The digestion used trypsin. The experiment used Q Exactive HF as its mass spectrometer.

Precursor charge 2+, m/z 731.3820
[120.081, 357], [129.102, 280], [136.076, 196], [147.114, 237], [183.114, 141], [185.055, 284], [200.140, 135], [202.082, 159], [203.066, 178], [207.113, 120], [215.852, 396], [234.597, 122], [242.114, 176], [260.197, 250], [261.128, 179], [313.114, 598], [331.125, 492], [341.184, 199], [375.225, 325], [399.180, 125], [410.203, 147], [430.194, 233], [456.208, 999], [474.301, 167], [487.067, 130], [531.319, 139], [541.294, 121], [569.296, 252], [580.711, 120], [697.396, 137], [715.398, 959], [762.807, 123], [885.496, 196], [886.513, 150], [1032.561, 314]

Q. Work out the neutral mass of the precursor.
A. 1460.749 Da, the result of (m/z minus 1.00728) times 2.

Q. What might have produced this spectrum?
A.
  DSQVFGLPSGVDIK, probability 99%

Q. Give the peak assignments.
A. imm. F 120.08; y(1)-H2O 129.10; y(1) 147.11; b(2)-H2O 185.06; b(2) 203.07; internal-PSG 242.11; y(2) 260.20; b(3)-H2O 313.11; b(3) 331.13; internal-PSGV 341.18; y(3) 375.23; b(4) 430.19; internal-PSGVD 456.21; y(4) 474.30; y(5) 531.32; internal-PSGVDI 569.30; y(7)-H2O 697.40; y(7) 715.40; y(9) 885.50; y(10) 1032.56

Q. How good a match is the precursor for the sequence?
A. From the calculated m/z, 731.3828, an error of -1.1 ppm follows.

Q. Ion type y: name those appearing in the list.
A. y1, y2, y3, y4, y5, y7, y9 and y10.